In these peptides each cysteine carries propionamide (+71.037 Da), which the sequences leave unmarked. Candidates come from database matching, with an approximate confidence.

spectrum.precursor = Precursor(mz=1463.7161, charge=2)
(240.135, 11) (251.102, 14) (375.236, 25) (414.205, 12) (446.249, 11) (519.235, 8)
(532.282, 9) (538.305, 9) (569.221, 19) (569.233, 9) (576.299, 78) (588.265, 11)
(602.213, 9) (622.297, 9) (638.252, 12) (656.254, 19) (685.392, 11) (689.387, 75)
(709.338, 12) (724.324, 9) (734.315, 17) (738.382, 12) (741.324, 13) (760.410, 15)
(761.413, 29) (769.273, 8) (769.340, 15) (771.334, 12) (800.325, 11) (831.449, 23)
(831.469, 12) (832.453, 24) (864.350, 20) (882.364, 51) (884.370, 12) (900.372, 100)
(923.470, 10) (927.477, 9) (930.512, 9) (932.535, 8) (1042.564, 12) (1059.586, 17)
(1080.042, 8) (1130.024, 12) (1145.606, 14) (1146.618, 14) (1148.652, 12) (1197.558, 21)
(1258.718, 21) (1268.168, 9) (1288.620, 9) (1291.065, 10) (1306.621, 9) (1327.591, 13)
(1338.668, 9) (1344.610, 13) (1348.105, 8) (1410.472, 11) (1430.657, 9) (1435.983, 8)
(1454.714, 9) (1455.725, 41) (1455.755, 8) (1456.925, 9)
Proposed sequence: YSSSSGSLMPSLENLDLSQVAAISNDLK
Confidence: 0.90
Mods: none | Elemental formula: C124H204N32O47S | Monoisotopic mass: 2925.4277 Da | Explained intensity: 50% | From protein: Neurofilament light polypeptide (NEFL, P07196) | Order not shown by the fragments: Y1-S2, S3-G6, P10-L12, E13-D16, S18-Q19, S24-K28
Fragment ions:
b2: 251.102
b6: 569.221
y5: 576.299
b7-H2O: 638.252
b7: 656.254
y6: 689.387
y7: 760.410
b8: 769.340
y8: 831.449
y8 iso1: 832.453
b9-H2O: 882.364
b9: 900.372
y9: 930.512
y11: 1145.606
y11 iso1: 1146.618
b12: 1197.558
y12: 1258.718
y26++: 1338.668
parent-H2O++: 1454.714

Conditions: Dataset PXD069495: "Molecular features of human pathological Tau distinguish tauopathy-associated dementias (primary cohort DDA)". Sampled organism(s): Homo sapiens. Sample conditions: material: cerebral cortex; clinical group: Alzheimer disease; extract: sarkosyl-insoluble fraction. The protein sample was treated with trypsin for digestion. The data come from timsTOF Pro.